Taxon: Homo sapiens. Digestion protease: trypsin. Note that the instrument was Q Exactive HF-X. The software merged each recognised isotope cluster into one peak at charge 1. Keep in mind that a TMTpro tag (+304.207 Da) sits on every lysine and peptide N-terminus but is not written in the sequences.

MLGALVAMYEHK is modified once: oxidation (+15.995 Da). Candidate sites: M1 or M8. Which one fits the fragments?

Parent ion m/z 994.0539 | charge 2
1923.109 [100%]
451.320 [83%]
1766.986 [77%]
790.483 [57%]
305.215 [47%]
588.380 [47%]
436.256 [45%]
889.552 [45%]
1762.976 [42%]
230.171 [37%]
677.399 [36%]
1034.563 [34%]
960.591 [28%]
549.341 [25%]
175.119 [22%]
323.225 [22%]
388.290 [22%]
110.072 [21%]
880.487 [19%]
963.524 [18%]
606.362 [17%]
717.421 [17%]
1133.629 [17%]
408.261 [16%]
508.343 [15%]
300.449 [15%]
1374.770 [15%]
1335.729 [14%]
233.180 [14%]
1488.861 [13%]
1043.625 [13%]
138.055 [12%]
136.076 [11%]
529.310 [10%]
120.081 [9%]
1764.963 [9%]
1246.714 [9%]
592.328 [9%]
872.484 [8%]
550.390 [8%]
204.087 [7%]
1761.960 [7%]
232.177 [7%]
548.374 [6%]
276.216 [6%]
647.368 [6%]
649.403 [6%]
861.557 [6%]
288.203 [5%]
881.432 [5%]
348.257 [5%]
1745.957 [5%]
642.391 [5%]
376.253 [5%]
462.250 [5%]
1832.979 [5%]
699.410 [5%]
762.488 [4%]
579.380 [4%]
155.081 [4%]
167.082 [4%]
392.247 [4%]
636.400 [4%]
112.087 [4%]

The ions b1 at 436.256, b5 at 790.483 and b6 at 889.552 fit M8 and not M1. M8 bears the modification, and the peptide is MLGALVAM[Oxidation]YEHK.

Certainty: 99%
Matched peaks:
ion	m/z
imm. H	110.07
imm. Y	136.08
intact tag	305.22
a1	408.26
b1	436.26
y1	451.32
b2	549.34
y2	588.38
b3	606.36
a4	649.40
b4	677.40
y3-H2O	699.41
y3	717.42
a5	762.49
b5	790.48
a6	861.56
y4	880.49
b6	889.55
b7	960.59
y5-CH4SO	963.52
y6-CH4SO	1034.56
b8-CH4SO	1043.63
y7-CH4SO	1133.63
y8-CH4SO	1246.71
b10-CH4SO	1335.73
y10-CH4SO	1374.77